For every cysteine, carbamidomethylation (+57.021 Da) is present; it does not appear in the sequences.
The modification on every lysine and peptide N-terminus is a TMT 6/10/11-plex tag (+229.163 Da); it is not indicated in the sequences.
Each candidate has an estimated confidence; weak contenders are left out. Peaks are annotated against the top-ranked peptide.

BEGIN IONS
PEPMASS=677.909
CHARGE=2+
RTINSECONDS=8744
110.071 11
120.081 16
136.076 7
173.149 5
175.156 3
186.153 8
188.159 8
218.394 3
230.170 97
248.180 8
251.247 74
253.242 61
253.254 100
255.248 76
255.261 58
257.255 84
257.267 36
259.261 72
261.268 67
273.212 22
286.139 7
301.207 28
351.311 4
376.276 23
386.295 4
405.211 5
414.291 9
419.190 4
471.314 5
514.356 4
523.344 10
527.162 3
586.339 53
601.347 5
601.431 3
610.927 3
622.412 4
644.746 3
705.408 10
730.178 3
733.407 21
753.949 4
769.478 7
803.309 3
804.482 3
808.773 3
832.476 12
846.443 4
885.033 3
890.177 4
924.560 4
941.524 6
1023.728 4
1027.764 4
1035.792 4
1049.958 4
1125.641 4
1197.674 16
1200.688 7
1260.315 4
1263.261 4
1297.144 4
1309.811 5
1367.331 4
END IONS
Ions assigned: 120.081 -> F immonium | 230.170 -> cleaved tag | 273.212 -> a1 | 301.207 -> b1 | 376.276 -> y1 | 386.295 -> a2 | 414.291 -> b2 | 471.314 -> b3 | 523.344 -> y2 | 586.339 -> b4 | 622.412 -> y3 | 705.408 -> a5 | 733.407 -> b5 | 769.478 -> y4 | 804.482 -> a6 | 832.476 -> b6 | 941.524 -> y6
Best candidate: ALGDFVFK
Est. probability: 99%
Next best: none in contention
Modifications: only the fixed ones
Molecular formula: C60[13C]8H105N11[15N]2O15
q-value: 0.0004
Protein match: protein-serine/threonine phosphatase (MGAL_10B065478, A0A8B6DY44)
Location: 186-193
Precursor neutral mass: 1353.803 Da
Order taken from the database: none

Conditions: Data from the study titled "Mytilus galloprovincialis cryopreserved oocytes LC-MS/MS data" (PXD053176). The biological material was derived from Mytilus galloprovincialis. The enzyme used for digestion was trypsin. Instrument of acquisition: LTQ Orbitrap Elite.